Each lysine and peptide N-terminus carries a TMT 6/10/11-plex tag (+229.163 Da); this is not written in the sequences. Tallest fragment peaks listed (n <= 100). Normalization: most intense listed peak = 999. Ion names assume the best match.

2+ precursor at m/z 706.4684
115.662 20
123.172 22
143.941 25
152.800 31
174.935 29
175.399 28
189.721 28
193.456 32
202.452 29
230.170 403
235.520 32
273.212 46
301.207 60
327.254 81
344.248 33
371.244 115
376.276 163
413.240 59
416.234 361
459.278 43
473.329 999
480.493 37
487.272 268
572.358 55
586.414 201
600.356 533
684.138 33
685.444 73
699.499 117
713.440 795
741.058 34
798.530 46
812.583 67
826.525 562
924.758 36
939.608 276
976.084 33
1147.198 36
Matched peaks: whole tag 230.170, y1+ 376.276, y2+ 473.329, a3+ 572.358, y3+ 586.414, b3+ 600.356, a4+ 685.444, y4+ 699.499, b4+ 713.440, a5+ 798.530, y5+ 812.583, b5+ 826.525, b6+ 939.608
Proposed sequence: LQELLLPK (possible, 55%); else LQELLPLK (unlikely, 20%)
Observed mass: 1410.922 Da

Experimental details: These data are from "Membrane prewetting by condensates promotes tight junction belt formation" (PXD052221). The sample analysed here came from Canis lupus familiaris. Conditions of this sample: strain: MDCK-II. Digestion enzyme: trypsin. Instrument: Orbitrap Fusion Lumos.